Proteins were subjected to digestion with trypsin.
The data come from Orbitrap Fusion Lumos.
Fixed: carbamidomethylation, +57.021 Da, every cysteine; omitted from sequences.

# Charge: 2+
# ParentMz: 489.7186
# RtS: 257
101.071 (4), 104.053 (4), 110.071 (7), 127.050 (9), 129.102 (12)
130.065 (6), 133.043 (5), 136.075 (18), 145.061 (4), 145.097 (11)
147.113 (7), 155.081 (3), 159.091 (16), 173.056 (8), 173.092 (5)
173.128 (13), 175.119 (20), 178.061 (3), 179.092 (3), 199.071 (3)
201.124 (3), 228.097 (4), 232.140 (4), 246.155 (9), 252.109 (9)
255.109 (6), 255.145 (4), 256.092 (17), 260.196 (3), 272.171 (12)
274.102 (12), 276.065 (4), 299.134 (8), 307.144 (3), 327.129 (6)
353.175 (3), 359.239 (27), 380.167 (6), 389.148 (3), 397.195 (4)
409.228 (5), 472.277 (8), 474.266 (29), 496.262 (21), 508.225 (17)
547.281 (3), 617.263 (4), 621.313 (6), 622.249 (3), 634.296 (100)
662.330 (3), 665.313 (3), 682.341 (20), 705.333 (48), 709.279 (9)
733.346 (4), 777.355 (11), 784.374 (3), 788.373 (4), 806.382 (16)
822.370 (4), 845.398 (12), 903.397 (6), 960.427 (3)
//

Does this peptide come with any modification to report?
None to report.

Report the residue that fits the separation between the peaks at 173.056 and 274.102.
The spacing comes out at 101.046. That corresponds to threonine (T), residue mass 101.048.

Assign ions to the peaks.
| m/z | ion |
|---|---|
| 175.119 | y1 |
| 246.155 | y2 |
| 359.239 | y3 |
| 474.266 | y4 |
| 634.296 | y5 |
| 705.333 | y6 |
| 806.382 | y7 |
| 173.056 | b2 |
| 274.102 | b3 |
| 788.373 | y7-H2O |
| 903.397 | y8-H2O |
| 256.092 | b3-H2O |
| 327.129 | b4-H2O |
| 145.061 | a2 |
| 145.097 | internal-TA-CO |
| 155.081 | internal-TA-H2O |
| 173.092 | internal-TA |
| 276.065 | internal-CD |
| 389.148 | internal-CDL |
| 133.043 | immonium C(cam) |

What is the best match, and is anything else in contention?
1. GDTACDLAR [99%]

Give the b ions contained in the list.
b2 and b3.